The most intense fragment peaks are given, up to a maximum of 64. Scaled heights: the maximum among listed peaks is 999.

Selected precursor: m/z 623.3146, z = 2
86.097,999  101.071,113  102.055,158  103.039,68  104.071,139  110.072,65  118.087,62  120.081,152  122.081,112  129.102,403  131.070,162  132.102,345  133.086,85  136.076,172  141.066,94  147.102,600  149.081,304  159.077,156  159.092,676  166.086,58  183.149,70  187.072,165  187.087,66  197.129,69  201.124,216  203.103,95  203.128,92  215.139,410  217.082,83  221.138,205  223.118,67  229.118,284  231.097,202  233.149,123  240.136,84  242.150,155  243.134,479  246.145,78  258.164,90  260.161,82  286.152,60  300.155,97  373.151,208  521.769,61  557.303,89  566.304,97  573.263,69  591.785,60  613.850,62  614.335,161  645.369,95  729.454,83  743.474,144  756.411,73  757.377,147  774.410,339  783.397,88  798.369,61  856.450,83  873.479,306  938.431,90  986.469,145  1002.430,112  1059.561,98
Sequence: GEWVERTQQL (99%)
Mods: none; Chemical formula: C54H84N16O18; Precursor mass error: -0.2 ppm; Matched intensity: 48%; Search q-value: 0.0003; Source protein: Midasin (MDN1, Q9NU22); Protein positions: 3099-3108; Taxon: Homo sapiens; Residues the ladder does not order: G1-E2, R6-Q8
Ion assignments: immonium L/I = 86.10, immonium W = 159.09, y2-NH3 = 243.13, y1 = 132.10, y6 = 774.41, y7 = 873.48, int(VE) = 229.12, int(VE-CO) = 201.12, b3 = 373.15, b2 = 187.07, immonium E = 102.06, a2 = 159.08, y2-H2O = 242.15, b8 = 986.47, immonium Q = 101.07, y8 = 1059.56, y5 = 645.37, y7-NH3 = 856.45, y2 = 260.16, y8-NH3^2+ = 521.77, int(ER) = 286.15

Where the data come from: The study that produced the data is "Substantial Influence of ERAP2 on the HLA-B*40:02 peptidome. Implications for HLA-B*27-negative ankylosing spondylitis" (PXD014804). The sample was prepared from Homo sapiens. Recorded for this sample: strain: HMy2.C1R transfected with HLA-B*40:02; material: B lymphoblastoid cells; extract: HLA class I-bound peptides (W6/32 immunoaffinity, acid elution). The workflow contained no protease digestion step. Fragmentation by HCD; spectra measured on Q Exactive.